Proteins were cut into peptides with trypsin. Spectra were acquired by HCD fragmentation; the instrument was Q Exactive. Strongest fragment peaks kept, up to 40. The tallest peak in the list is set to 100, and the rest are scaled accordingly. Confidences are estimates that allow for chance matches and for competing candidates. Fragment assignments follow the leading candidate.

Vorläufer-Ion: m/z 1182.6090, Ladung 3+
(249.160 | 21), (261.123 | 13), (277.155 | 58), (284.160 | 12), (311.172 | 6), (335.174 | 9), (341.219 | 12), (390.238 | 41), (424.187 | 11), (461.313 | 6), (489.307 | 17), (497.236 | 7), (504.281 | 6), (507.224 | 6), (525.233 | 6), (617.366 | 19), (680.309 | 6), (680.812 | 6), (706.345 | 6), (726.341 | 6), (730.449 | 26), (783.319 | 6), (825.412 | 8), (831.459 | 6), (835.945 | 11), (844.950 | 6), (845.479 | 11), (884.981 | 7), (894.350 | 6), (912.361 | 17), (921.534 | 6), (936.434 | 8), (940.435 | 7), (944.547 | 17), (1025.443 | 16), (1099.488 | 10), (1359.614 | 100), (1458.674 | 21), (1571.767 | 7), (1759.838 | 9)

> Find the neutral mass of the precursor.
Computed: 3544.805 Da. Method: (m/z − 1.00728) × 3.

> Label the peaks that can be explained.
249.160 -> a2 | 261.123 -> internal-PY | 277.155 -> b2 | 335.174 -> y3 | 341.219 -> internal-IVQ | 390.238 -> b3 | 424.187 -> internal-PYY | 461.313 -> a4 | 489.307 -> b4 | 504.281 -> internal-YIVQ | 525.233 -> internal-PYYT | 617.366 -> b5 | 680.309 -> y11++ | 680.812 -> y11++ isotope | 706.345 -> y6 | 730.449 -> b6 | 783.319 -> internal-PYYTEE | 845.479 -> b7 | 936.434 -> y8 | 944.547 -> b8 | 1099.488 -> y9 | 1359.614 -> y11 | 1458.674 -> y12 | 1571.767 -> y13 | 1759.838 -> y15

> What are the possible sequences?
1) LYIVQIDVGEQSLQTVTSLVPYYTEEELMGK (high, 99%)

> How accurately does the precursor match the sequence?
Error in ppm: +4.3 (calculated m/z 1182.6039).

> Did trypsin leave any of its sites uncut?
No site was missed.

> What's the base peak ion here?
The annotation at m/z 1359.614 is y11, which stands for the last 11 residues (PYYTEEELMGK), charge 1+.